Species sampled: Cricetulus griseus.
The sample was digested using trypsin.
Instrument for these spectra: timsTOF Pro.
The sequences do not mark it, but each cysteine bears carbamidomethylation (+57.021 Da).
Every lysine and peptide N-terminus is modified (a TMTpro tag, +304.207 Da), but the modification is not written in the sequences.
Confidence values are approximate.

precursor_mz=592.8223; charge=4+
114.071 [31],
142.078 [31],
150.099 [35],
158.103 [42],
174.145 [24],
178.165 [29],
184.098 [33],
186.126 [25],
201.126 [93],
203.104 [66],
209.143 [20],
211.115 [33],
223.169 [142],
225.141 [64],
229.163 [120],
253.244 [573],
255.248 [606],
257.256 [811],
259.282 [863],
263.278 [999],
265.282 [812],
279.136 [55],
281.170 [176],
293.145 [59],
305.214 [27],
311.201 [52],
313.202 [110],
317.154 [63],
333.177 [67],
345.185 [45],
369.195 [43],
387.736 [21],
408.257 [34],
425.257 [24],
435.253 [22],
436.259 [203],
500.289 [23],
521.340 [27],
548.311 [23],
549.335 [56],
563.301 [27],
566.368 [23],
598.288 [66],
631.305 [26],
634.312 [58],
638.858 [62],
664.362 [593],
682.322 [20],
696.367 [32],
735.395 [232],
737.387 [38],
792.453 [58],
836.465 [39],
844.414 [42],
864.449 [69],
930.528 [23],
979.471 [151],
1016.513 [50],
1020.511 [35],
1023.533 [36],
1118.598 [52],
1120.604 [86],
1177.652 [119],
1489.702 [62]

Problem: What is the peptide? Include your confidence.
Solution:
* MLDAEDIVGTARPDEK (99%)

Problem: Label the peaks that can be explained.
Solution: y4 792.453, y8 1177.652, y9++ +V 638.858, b1 +M 436.259, b2 +L 549.335, b3 +D 664.362, b4 +A 735.395, b5 +E 864.449, b6 +D 979.471, y5-H2O 930.528, a1 408.257, a2 521.340, tag ion 305.214

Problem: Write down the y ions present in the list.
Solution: y4, y8 and y9.

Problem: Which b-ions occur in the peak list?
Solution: b1, b2, b3, b4, b5 and b6.

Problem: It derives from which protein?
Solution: Actinin, alpha 1 (Actn1, A0A8C2M8H1), residues 221 to 236 (shared; other genes: 1).

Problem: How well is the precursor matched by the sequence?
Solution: The error is 0.0 ppm relative to the theoretical m/z of 592.8223.